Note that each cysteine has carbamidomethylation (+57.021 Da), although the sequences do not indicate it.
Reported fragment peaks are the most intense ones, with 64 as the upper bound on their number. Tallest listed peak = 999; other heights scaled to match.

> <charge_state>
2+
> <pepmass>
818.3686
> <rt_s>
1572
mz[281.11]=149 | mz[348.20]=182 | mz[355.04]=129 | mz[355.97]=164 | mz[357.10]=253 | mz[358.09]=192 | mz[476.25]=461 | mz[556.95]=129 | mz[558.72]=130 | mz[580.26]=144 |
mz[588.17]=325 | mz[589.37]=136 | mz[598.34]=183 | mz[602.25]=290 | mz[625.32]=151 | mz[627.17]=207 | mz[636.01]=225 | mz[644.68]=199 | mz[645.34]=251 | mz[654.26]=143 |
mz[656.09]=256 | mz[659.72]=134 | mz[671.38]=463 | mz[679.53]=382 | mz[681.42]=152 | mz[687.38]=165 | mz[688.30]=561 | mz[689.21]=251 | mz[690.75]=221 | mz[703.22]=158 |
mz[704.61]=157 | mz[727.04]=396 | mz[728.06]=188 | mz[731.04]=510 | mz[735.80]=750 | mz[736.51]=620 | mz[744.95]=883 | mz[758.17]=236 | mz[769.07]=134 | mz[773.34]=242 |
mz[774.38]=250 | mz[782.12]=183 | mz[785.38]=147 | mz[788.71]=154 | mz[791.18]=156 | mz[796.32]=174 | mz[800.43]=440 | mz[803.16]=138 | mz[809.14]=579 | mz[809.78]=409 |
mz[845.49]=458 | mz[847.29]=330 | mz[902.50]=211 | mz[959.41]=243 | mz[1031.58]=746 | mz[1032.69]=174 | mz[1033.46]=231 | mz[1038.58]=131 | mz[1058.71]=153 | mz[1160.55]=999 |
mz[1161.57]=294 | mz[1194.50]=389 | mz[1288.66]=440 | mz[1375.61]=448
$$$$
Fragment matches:
y3 +SLE: 348.20
y4 +Q: 476.25
y7 +GEE: 791.18
y9 +CS: 1038.58
y10 +R: 1194.50
y12++ +NV: 704.61
b5: 598.34
b6 +C: 758.17
b7 +S: 845.49
b8 +G: 902.50
b9 +E: 1031.58
b10 +E: 1160.55
b11 +Q: 1288.66
b12 +S: 1375.61
b12++: 688.30
b13++ +L: 744.95
y7-H2O: 773.34
y7-NH3: 774.38
b5-H2O: 580.26
precursor-H2O++: 809.14
b9 M+1: 1032.69
b10 M+1: 1161.57
Best candidate: LDNVRCSGEEQSLE
Assignment confidence: high, 99%
Mods: only the fixed ones | Theoretical neutral mass: 1634.7206 Da | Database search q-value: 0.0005 | Species: Homo sapiens | Stretches of unproven order: L1-D2, N3-V4

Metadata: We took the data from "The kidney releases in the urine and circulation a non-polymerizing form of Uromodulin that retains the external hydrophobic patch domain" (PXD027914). The sample analysed here came from Homo sapiens. The sample: method: Orbitrap Fusion Lumos, chymotrypsin digest, CID. Digestion of the proteins employed chymotrypsin. Fragmentation mode: CID. Expect fragment mass errors of up to 0.5 m/z.